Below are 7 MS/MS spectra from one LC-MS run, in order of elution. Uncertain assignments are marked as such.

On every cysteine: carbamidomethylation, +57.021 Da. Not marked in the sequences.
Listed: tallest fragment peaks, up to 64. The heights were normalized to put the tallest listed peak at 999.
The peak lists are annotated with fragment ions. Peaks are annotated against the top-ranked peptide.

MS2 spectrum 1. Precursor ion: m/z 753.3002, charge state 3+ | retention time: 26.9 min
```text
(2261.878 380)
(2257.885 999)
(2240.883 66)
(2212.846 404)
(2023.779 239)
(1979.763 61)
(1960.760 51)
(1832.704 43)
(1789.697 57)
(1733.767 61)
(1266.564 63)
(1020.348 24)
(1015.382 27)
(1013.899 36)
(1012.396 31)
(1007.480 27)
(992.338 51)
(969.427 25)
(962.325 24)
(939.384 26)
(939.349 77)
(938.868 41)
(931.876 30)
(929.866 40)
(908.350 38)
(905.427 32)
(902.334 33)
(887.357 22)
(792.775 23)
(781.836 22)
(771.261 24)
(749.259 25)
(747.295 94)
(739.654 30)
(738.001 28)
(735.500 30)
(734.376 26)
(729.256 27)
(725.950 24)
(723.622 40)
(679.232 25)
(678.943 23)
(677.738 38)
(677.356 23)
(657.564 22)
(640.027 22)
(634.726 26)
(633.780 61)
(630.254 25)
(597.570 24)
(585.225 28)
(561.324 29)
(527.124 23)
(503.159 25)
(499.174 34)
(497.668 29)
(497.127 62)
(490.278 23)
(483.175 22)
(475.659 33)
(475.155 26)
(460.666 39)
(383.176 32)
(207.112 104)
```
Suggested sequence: unknown

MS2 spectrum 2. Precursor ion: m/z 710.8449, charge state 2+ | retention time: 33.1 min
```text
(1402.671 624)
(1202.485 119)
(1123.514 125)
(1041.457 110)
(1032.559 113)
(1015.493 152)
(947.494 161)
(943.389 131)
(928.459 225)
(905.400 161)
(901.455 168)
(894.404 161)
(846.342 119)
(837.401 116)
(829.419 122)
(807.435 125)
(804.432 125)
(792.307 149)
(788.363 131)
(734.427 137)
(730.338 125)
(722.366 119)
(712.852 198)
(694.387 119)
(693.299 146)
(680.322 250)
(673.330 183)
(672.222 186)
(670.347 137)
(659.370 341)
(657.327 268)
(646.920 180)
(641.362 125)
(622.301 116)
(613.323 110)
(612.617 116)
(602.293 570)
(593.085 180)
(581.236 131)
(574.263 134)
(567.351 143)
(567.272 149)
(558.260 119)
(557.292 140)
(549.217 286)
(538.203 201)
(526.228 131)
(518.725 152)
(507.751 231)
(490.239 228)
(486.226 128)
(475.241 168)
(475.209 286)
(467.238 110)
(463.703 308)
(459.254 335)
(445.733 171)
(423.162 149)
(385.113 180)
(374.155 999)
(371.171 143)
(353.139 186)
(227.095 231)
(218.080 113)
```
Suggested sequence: unassigned

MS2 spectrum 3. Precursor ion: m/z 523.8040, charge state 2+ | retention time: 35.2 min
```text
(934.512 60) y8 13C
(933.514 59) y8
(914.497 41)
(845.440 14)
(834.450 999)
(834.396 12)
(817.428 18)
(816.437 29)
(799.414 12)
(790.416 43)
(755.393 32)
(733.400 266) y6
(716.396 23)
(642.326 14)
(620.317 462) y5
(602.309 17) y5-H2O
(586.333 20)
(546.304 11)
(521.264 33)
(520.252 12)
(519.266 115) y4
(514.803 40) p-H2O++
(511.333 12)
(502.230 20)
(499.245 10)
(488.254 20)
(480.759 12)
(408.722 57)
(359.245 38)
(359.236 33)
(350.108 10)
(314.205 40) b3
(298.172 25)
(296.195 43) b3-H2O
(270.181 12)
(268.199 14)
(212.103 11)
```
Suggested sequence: LLSLTALCR [probable]
Molecular formula: C45H83N13O13S
Calculated mass: 1045.5954 Da
Matched intensity: 41%

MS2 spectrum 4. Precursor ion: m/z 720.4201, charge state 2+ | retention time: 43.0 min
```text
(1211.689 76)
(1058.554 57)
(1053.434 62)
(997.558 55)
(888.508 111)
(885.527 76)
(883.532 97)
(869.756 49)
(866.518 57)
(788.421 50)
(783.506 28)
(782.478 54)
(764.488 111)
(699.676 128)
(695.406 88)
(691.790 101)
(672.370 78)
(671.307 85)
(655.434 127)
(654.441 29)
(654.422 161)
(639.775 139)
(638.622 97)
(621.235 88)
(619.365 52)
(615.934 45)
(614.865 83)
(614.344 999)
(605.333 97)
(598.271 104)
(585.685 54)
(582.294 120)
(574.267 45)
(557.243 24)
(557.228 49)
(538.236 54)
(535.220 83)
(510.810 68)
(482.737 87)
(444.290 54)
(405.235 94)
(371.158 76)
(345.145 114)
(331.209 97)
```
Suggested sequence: no reliable match

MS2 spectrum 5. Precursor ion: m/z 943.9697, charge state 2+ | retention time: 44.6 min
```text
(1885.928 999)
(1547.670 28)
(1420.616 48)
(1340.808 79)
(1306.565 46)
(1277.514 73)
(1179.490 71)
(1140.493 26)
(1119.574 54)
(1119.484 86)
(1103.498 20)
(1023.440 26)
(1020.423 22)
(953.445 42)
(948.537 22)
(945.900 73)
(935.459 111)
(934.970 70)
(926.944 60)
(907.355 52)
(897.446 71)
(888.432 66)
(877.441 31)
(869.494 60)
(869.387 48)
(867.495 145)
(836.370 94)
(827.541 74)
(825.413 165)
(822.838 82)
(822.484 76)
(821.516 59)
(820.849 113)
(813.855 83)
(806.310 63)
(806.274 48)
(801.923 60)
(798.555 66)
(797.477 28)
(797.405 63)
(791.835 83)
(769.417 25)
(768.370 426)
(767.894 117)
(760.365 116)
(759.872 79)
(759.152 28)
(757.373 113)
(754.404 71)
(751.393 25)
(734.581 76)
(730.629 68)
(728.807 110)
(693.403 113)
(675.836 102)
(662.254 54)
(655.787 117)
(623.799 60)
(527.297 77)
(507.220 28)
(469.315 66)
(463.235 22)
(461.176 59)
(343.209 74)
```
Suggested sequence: no confident match

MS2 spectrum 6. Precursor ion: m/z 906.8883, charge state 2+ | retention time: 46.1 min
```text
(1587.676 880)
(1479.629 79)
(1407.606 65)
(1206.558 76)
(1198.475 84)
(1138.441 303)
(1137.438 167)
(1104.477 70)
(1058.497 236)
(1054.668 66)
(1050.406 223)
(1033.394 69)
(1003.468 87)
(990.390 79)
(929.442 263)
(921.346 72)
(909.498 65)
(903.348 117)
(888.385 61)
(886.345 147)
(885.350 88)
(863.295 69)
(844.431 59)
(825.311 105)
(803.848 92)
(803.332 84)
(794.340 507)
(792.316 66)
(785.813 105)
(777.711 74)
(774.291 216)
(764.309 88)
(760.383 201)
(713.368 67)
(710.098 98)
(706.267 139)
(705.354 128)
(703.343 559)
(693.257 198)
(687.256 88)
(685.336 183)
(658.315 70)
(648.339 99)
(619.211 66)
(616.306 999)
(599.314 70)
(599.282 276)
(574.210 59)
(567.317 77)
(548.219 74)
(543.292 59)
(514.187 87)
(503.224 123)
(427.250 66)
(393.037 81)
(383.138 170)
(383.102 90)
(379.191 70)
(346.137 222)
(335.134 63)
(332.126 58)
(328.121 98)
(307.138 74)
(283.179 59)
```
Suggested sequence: none found

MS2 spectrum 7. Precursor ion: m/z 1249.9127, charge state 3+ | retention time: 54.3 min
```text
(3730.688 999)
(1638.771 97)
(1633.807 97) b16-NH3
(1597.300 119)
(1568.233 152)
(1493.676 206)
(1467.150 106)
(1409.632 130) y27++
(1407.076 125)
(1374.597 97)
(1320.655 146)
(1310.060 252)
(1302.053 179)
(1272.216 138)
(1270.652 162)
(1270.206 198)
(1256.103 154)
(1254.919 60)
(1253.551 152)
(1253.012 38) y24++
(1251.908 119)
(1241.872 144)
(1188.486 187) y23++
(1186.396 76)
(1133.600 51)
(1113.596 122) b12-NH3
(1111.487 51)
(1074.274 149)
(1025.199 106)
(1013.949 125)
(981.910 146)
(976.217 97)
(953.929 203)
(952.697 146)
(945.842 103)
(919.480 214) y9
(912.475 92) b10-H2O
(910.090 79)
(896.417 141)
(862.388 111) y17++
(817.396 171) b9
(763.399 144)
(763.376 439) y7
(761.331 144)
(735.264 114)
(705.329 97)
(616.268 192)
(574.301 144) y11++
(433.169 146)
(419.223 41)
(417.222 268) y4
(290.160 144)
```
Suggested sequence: TGALTNSATISLLEDYTASDSDSDGDLDGVFAQGANR [probable]
Molecular formula: C155H243N43O65
Calculated mass: 3746.7031 Da
Matched intensity: 25%

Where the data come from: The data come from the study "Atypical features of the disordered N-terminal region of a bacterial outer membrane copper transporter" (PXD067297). Organism: Caulobacter vibrioides NA1000. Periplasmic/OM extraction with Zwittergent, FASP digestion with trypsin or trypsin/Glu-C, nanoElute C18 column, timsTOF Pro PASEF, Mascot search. Digest: trypsin. Data were collected on timsTOF Pro.